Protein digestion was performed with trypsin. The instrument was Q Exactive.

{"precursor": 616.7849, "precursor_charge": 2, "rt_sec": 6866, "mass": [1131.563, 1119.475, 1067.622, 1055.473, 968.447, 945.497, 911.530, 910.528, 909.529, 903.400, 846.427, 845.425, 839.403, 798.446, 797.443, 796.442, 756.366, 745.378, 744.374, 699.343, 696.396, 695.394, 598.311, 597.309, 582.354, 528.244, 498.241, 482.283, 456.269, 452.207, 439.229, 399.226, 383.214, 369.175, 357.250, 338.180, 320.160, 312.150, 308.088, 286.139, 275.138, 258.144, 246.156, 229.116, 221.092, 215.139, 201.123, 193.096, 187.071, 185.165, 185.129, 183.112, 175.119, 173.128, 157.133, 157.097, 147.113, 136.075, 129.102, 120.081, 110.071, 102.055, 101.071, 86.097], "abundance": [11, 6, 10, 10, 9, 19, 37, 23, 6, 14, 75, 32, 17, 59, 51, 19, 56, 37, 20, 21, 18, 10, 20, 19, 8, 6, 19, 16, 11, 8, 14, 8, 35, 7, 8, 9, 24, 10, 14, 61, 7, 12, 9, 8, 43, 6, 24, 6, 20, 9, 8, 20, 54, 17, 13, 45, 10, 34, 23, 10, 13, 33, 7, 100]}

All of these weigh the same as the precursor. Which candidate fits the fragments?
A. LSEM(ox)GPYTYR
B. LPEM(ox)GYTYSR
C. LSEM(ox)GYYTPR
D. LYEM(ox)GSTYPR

It's A: LSEM(ox)GPYTYR.

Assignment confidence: 0.99
Fragment assignments:
y(1) 175.119
y(2) 338.180
y(3) 439.229
y(5) 699.343
y(6) 756.366
y(7) 903.400
y(7)++ 452.207
y(9) 1119.475
b(2) 201.123
y(7)-CH4SO 839.403
y(8)-CH4SO 968.447
y(9)-CH4SO 1055.473
b(2)-H2O 183.112
a(2) 173.128
imm L/I 86.097
imm E 102.055
imm Y 136.075
Another precursor seems to contribute: VGEVTFVDAHR (2+), giving b(2) 157.097, b(3) 286.139, y(3) 383.214, y(4) 498.241, y(5) 597.309, y(6) 744.374, y(7) 845.425